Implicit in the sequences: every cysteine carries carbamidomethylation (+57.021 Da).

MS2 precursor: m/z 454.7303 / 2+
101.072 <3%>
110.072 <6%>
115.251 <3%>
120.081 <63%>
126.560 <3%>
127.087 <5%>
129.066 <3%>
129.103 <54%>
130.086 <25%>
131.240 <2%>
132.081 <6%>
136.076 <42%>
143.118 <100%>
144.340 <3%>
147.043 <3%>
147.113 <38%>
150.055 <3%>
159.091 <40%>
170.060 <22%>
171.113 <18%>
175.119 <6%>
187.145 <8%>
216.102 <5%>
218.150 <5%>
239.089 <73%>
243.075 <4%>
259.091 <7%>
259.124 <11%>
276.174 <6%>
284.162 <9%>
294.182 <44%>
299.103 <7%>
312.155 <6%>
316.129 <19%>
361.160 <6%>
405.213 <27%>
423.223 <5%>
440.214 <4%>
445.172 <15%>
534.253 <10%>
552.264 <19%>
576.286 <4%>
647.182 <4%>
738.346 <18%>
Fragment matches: 147.113 y1 +K; 294.182 y2 +F; 423.223 y3 +E; 552.264 y4 +E; 738.346 y5 +W; 171.113 b2 +AV; 129.103 y1-H2O; 130.086 y1-NH3; 405.213 y3-H2O; 534.253 y4-H2O; 361.160 y5-NH3(2+); 143.118 a2; 259.091 EE internal; 316.129 WE internal; 445.172 WEE internal; 120.081 imm(F); 159.091 imm(W)
Likeliest peptide: AVWEEFK [near certain, 99%]
Elemental formula: C44H61N9O12
Cleavages seen: 5 of 6
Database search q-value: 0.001
Protein match: DUF1015 domain-containing protein (TPE_1961, S5ZVT9)
Residues the ladder does not order: A1-V2

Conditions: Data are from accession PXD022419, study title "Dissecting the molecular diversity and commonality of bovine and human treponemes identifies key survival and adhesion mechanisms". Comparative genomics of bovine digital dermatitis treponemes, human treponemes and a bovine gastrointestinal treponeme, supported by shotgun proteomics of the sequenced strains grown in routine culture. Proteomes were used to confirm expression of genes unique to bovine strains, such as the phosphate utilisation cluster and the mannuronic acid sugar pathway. The sample: organism: Treponema pedis; material: cell pellet. Enzyme: trypsin. These spectra were measured on Q Exactive.